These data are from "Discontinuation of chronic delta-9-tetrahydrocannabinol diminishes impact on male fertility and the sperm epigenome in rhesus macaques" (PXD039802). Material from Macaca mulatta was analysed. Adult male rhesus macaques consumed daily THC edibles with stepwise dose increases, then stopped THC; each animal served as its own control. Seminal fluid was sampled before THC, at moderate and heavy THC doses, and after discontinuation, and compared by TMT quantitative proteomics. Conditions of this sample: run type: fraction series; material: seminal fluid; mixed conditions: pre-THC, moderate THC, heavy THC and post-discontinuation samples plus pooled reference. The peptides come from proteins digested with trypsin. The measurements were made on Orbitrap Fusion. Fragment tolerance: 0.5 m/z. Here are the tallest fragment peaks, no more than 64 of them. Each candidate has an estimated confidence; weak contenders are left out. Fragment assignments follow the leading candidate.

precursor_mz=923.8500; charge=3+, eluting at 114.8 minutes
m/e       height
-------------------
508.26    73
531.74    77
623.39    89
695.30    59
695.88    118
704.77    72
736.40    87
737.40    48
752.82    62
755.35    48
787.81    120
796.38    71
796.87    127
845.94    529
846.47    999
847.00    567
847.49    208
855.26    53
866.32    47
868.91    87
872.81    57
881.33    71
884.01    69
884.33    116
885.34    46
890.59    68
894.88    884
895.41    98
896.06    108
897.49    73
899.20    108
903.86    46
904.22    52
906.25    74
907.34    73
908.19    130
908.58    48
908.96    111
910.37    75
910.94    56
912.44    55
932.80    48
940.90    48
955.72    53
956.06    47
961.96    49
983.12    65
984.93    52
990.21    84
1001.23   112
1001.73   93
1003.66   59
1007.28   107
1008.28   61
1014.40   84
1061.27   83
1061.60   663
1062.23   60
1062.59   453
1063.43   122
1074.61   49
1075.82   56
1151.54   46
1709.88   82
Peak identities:
y2 +GK(tmtpro): 508.26
y3 +D: 623.39
y4 +I: 736.40
y7 +PEV: 1061.60
y13++: 846.47
b12-H2O++: 796.38
b14-H2O++: 894.88
What it could be:
* (tmtpro)-TPFSVGWQTVTTVPEVIDGK(tmtpro)	very likely, 90%
Formula: C115[13C]14H203N25[15N]4O37; Theoretical neutral mass: 2768.5246 Da; Backbone bonds with an ion: 5 of 19; Measured neutral mass: 2768.528 Da; Order not shown by the fragments: T1-W7, Q8-V13, P14-V16, G19-K20